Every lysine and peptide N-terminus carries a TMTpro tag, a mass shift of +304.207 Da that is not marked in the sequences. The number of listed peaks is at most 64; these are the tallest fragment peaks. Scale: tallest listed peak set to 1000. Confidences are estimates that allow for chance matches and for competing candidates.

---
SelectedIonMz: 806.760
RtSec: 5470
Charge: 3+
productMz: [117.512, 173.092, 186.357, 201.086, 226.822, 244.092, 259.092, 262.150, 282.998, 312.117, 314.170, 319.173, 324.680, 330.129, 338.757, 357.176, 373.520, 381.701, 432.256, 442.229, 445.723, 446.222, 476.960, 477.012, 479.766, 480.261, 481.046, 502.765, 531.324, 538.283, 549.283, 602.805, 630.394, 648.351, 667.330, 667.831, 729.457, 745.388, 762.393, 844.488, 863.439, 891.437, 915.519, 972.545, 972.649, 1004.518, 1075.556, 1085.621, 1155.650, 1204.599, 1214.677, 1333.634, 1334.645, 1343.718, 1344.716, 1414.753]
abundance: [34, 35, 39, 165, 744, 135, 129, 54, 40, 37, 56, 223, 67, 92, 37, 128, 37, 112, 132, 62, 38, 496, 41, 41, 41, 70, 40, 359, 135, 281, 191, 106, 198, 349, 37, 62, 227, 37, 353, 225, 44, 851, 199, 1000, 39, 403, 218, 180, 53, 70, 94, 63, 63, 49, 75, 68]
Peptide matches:
- DEVNELAEELGADVVVIGSR (99%)
PTMs: only the fixed ones | Monoisotopic mass: 2417.2610 Da | Matched intensity: 68% | Cleavages seen: 17 of 19 | Stretches of unproven order: D1-E2, S19-R20
Annotation: 173.09: int. AE-CO | 201.09: int. AE | 244.09: int. NE | 259.09: int. EE | 262.15: y2 | 312.12: int. AEE-H2O | 314.17: int. ELA | 319.17: y3 | 330.13: int. AEE | 357.18: int. NEL | 432.26: y4 | 531.32: y5 | 549.28: b2 | 630.39: y6 | 648.35: b3 | 729.46: y7 | 762.39: b4 | 844.49: y8 | 863.44: a5 | 891.44: b5 | 915.52: y9 | 972.55: y10 | 1004.52: b6 | 1075.56: b7 | 1085.62: y11 | 1204.60: b8 | 1214.68: y12 | 1333.63: b9 | 1334.65: b9+i | 1343.72: y13 | 1344.72: y13+i | 1414.75: y14

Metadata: Proteins were proteolysed with trypsin. Measurements were performed with Orbitrap Fusion Lumos as the instrument.